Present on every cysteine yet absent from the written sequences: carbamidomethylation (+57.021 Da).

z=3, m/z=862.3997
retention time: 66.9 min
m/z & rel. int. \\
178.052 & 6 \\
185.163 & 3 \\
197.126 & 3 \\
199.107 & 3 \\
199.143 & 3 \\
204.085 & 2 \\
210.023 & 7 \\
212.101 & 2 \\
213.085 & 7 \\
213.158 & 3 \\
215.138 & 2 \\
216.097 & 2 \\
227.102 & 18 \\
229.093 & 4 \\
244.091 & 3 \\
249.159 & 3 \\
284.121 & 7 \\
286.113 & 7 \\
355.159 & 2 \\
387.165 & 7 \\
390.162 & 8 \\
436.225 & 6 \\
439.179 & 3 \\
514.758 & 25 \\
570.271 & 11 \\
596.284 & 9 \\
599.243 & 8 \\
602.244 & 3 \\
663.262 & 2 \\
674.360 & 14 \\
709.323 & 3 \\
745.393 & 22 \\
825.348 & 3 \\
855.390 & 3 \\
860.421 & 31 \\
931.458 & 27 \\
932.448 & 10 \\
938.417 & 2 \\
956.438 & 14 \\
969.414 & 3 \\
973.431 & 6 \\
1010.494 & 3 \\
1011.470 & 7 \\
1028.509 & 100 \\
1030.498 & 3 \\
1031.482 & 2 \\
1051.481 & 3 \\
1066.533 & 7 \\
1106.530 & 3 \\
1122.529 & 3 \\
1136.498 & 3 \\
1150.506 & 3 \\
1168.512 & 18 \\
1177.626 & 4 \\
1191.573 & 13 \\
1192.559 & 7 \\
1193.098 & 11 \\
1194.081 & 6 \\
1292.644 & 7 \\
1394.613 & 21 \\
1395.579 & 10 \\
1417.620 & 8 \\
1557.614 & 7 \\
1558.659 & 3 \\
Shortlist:
#1 KYMFPMGTPDPEYPADASQNGIR | strong, 90%
Share of listed intensity explained: 66% | Cleavages seen: 10 of 22 | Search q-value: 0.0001 | Observed mass: 2584.177 Da
Annotated peaks: {"y10": 1028.51, "y8": 860.42, "y9": 931.46, "y10²⁺": 514.76, "y7": 745.39, "b12": 1394.61, "b10": 1168.51, "internal PE": 227.10, "y6": 674.36, "b8": 956.44, "y11": 1191.57, "b4": 570.27, "y11²⁺": 596.28, "internal PD": 213.09, "internal SQNG": 387.17, "y10-NH3": 1011.47, "y10-H2O": 1010.49, "internal TP": 199.11, "b10-H2O": 1150.51, "b7": 855.39, "internal PDPE": 439.18, "internal PDPEY": 602.24, "b8-H2O": 938.42, "internal SQ": 216.10, "internal PADA": 355.16}

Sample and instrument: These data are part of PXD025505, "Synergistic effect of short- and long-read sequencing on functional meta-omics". For digestion, trypsin was used. For these measurements the instrument was Q Exactive HF.